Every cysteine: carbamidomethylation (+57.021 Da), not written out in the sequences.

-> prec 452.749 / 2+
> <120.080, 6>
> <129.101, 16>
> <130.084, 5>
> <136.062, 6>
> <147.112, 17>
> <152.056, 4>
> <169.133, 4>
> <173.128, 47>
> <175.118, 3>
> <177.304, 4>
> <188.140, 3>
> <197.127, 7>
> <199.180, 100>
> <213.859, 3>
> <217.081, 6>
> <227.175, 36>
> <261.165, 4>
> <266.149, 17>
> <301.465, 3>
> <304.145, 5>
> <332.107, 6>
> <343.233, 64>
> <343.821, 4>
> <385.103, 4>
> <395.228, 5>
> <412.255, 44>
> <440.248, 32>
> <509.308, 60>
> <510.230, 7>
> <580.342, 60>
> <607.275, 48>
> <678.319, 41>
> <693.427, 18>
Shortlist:
1. IIAPS(ph)PVK | confident, 99%
Calculated monoisotopic mass: 903.4831 Da
Bonds covered: 5 of 7
Source protein: Band 4.1-like protein 4A (EPB41L4A, Q9HCS5)
Location: 385-392
Peak annotations:
| m/z | ion |
|---|---|
| 199.180 | a2 |
| 343.233 | y3 |
| 580.342 | y6-H3PO4 |
| 509.308 | y5-H3PO4 |
| 412.255 | y4-H3PO4 |
| 678.319 | y6 |
| 227.175 | b2 |
| 693.427 | y7-H3PO4 |
| 147.112 | y1 |
| 129.101 | y1-H2O |
| 197.127 | internal PV |
| 510.230 | y4 |
| 304.145 | y5++ |
| 130.084 | y1-NH3 |
| 169.133 | internal PV-CO |

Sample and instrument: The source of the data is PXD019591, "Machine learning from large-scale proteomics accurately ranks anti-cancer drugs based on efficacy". Sample organism: Homo sapiens. Recorded for this sample: material: cancer cell line. Digestion protease: trypsin. Acquisition instrument: Q Exactive Plus.